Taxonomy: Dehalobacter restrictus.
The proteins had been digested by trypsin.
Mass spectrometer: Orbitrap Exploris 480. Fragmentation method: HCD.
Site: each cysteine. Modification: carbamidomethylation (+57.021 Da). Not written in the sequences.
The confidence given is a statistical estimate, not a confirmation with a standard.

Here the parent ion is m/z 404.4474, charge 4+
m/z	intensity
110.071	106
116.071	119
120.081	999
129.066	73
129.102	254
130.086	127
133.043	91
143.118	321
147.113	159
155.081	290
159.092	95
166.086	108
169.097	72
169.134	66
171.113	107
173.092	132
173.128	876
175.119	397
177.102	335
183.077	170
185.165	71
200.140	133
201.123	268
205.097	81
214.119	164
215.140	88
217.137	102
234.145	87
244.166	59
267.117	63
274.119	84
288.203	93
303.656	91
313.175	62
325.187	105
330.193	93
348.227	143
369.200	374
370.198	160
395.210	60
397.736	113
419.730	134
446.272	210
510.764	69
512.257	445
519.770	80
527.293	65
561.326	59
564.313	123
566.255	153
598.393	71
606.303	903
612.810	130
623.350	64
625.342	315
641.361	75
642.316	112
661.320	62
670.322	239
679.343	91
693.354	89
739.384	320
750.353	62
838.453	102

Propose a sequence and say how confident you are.
AGFDWEDHRGPLSK [99%]

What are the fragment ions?
147.113 y1
234.145 y2
397.736 y7 2+
519.770 y9 2+
612.810 y10 2+
670.322 y11 2+
129.066 b2
129.102 y1-H2O
130.086 y1-NH3
510.764 y9-H2O 2+
661.320 y11-H2O 2+
110.071 imm(H)
120.081 imm(F)
159.092 imm(W)